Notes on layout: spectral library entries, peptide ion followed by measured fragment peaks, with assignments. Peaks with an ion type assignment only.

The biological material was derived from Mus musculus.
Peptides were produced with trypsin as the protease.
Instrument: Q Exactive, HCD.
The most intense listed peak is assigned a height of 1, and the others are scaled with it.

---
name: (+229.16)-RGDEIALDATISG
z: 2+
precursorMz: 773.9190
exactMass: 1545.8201
msms:
- [157.133, 0.02, "internal IA-CO"]
- [163.071, 0.07, "y2"]
- [173.129, 0.03, "internal IS-CO"]
- [185.128, 0.03, "internal IA"]
- [187.144, 0.10, "internal TI-CO"]
- [201.123, 0.05, "internal IS"]
- [215.139, 0.05, "internal TI"]
- [229.118, 0.04, "internal LD"]
- [230.170, 0.06, "whole tag"]
- [300.155, 0.04, "internal ALD"]
- [386.272, 0.03, "b1"]
- [436.246, 0.25, "b6(2+)"]
- [492.788, 0.13, "b7(2+)"]
- [541.294, 0.05, "b3-NH3"]
- [550.301, 1.00, "b8(2+)"]
- [558.320, 0.11, "b3"]
- [585.819, 0.21, "b9(2+)"]
- [627.338, 0.33, "b10-H2O(2+)"]
- [636.342, 0.08, "b10(2+)"]
- [670.337, 0.04, "b4-NH3"]
- [687.361, 0.05, "b4"]
- [783.421, 0.04, "b5-NH3"]
- [800.447, 0.05, "b5"]
- [843.488, 0.04, "a6"]
- [854.459, 0.03, "b6-NH3"]
- [871.483, 0.11, "b6"]
- [956.569, 0.03, "a7"]
- [984.567, 0.03, "b7"]
- [1099.597, 0.10, "b8"]
- [1253.668, 0.06, "b10-H2O"]
Confidence: very strong

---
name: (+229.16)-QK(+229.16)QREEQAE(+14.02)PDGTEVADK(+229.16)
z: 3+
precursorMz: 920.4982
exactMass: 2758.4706
msms:
- [230.171, 0.68, "whole tag"]
- [330.235, 0.02, "a1"]
- [358.229, 0.06, "b1"]
- [359.250, 0.03, "y1-NH3"]
- [376.276, 1.00, "y1"]
- [491.304, 0.15, "y2"]
- [562.341, 0.23, "y3"]
- [564.849, 0.06, "b5(2+)"]
- [620.857, 0.04, "b6-NH3(2+)"]
- [629.369, 0.14, "b6(2+)"]
- [661.409, 0.17, "y4"]
- [684.885, 0.19, "b7-NH3(2+)"]
- [693.398, 0.17, "b7(2+)"]
- [693.900, 0.20, "b7(2+) M+1"]
- [720.405, 0.09, "b8-NH3(2+)"]
- [728.918, 0.24, "b8(2+)"]
- [790.454, 0.03, "y5"]
- [791.936, 0.09, "b9-NH3(2+)"]
- [800.443, 0.20, "b9(2+)"]
- [800.948, 0.26, "b9(2+) M+1"]
- [897.975, 0.03, "b11-NH3(2+)"]
- [906.488, 0.58, "b11(2+)"]
- [914.826, 0.06, "precursor-NH3(3+)"]
- [948.522, 0.45, "y7"]
- [985.530, 0.02, "b13(2+)"]
- [1050.041, 0.09, "b14(2+)"]
- [1160.602, 0.16, "y9"]
- [1192.605, 0.14, "b17(2+)"]
- [1599.876, 0.03, "b9"]
Confidence: strong

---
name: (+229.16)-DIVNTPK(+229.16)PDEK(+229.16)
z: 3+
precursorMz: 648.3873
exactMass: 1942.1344
msms:
- [102.056, 0.08, "imm(E)"]
- [230.171, 1.00, "whole tag"]
- [317.202, 0.05, "a1"]
- [345.198, 0.42, "b1"]
- [376.276, 0.29, "y1"]
- [430.286, 0.15, "a2"]
- [458.282, 0.26, "b2"]
- [487.309, 0.05, "y2-H2O"]
- [505.320, 0.40, "y2"]
- [529.354, 0.04, "a3"]
- [557.350, 0.14, "b3"]
- [586.358, 0.17, "y6(2+)"]
- [613.880, 0.14, "b7(2+)"]
- [642.713, 0.05, "precursor-NH3(3+)"]
- [667.398, 0.04, "internal PK(+229.16)PD"]
- [671.393, 0.18, "b4"]
- [717.400, 0.34, "y4"]
- [719.920, 0.08, "b9(2+)"]
- [720.424, 0.08, "b9(2+) M+1"]
- [744.446, 0.05, "a5"]
- [772.442, 0.11, "b5"]
Confidence: very strong